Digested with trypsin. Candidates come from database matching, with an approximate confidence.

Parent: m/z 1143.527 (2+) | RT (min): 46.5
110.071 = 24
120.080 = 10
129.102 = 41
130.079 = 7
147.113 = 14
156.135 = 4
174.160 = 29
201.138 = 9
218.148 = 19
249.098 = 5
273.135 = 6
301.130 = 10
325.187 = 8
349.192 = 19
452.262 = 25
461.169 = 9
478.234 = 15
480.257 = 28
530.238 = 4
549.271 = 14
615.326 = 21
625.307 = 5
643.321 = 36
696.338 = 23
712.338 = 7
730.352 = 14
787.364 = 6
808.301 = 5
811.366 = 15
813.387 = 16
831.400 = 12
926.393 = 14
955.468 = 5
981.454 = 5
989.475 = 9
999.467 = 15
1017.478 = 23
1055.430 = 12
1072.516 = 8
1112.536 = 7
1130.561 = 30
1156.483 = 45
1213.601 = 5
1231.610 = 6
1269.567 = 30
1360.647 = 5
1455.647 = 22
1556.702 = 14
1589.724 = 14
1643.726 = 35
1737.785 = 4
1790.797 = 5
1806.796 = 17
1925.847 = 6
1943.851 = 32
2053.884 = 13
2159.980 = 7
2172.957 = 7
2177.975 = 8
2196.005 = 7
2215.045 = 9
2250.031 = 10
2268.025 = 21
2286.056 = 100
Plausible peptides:
- LTQHYSTWITEDDFAEMAK (confidence 99%)
Formula: C102H148N24O34S; Intensity explained: 72%; Cleavages seen: 17 of 18; Measured neutral mass: 2285.039 Da; Order not shown by the fragments: T2-Q3
Peak labels: {"110.071": "imm H", "120.080": "imm F", "129.102": "y(1)-H2O", "147.113": "y(1)", "218.148": "y(2)", "273.135": "internal HY-CO", "301.130": "internal HY", "325.187": "b(3)-H2O", "349.192": "y(3)", "452.262": "a(4)", "478.234": "y(4)", "480.257": "b(4)", "530.238": "internal TQHY", "549.271": "y(5)", "615.326": "a(5)", "625.307": "b(5)-H2O", "643.321": "b(5)", "696.338": "y(6)", "712.338": "b(6)-H2O", "730.352": "b(6)", "811.366": "y(7)", "813.387": "b(7)-H2O", "831.400": "b(7)", "926.393": "y(8)", "999.467": "b(8)-H2O", "1017.478": "b(8)", "1055.430": "y(9)", "1130.561": "b(9)", "1156.483": "y(10)", "1213.601": "b(10)-H2O", "1231.610": "b(10)", "1269.567": "y(11)", "1360.647": "b(11)", "1455.647": "y(12)", "1556.702": "y(13)", "1643.726": "y(14)", "1737.785": "b(14)", "1790.797": "b(15)-H2O", "1806.796": "y(15)", "1925.847": "y(16)-H2O", "1943.851": "y(16)", "2053.884": "y(17)-H2O", "2172.957": "y(18)"}